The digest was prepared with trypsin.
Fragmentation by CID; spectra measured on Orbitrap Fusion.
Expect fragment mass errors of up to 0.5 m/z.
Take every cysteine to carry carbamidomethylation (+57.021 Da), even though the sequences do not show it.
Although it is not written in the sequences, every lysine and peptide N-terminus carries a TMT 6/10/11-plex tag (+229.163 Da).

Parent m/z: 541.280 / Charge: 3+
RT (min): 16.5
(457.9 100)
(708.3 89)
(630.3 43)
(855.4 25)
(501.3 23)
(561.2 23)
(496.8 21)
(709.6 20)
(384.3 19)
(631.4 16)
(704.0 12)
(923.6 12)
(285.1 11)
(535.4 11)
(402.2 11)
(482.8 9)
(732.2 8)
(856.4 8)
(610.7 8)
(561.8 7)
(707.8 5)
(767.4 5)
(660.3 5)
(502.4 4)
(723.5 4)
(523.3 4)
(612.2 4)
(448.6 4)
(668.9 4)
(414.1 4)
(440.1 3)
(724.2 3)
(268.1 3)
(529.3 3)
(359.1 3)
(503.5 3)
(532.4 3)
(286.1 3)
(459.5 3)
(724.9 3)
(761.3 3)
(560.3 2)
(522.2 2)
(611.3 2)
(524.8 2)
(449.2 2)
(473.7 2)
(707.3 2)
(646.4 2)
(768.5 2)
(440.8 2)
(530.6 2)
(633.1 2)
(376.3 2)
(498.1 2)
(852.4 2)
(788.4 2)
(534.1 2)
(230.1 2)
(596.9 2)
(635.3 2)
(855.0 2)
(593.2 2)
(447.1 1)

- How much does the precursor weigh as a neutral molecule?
  The calculation (m/z − 1.00728) × 3 returns 1620.818 Da.

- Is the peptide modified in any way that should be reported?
  The answer is no.

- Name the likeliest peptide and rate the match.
  EAYDFHEVVQR (confident, 99%)

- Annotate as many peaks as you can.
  [(285.1, "y_2-H2O"), (359.1, "b_1"), (384.3, "y_6 2+"), (402.2, "y_3"), (457.9, "y_7 2+"), (496.8, "b_6 2+"), (501.3, "y_4"), (502.4, "y_4 isotope"), (535.4, "p-H2O 3+"), (561.2, "b_7 2+"), (610.7, "b_8 2+"), (630.3, "y_5"), (631.4, "y_5 isotope"), (660.3, "b_9 2+"), (708.3, "b_4"), (767.4, "y_6"), (768.5, "y_6 isotope"), (855.4, "b_5"), (856.4, "b_5 isotope")]

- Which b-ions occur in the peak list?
  b1, b4, b5, b6, b7, b8 and b9.